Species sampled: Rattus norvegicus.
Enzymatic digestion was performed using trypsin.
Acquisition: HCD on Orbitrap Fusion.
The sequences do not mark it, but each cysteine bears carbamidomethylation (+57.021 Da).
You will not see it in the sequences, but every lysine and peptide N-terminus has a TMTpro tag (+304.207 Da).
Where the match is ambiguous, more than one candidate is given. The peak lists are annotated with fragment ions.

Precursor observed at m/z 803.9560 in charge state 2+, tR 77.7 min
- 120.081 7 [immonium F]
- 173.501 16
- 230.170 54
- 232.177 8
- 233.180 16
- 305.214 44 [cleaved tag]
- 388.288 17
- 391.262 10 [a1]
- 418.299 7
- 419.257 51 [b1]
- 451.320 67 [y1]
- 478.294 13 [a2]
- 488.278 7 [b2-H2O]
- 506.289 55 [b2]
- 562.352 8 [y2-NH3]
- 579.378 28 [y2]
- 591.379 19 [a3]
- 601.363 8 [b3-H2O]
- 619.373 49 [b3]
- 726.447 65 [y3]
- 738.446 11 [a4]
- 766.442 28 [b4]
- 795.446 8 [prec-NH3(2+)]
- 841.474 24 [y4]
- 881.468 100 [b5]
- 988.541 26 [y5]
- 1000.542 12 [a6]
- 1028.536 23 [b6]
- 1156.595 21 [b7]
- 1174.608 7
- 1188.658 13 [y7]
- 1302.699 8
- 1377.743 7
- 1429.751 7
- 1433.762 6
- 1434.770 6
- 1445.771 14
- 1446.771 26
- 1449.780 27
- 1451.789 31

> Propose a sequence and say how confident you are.
NSLFDFQK
Conf.: 99%

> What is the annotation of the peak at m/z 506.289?
The peak at m/z 506.289 comes from b2, that is, the first 2 residues (NS), charge 1+.

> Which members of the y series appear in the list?
y1, y2, y3, y4, y5 and y7.

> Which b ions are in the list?
b1, b2, b3, b4, b5, b6 and b7.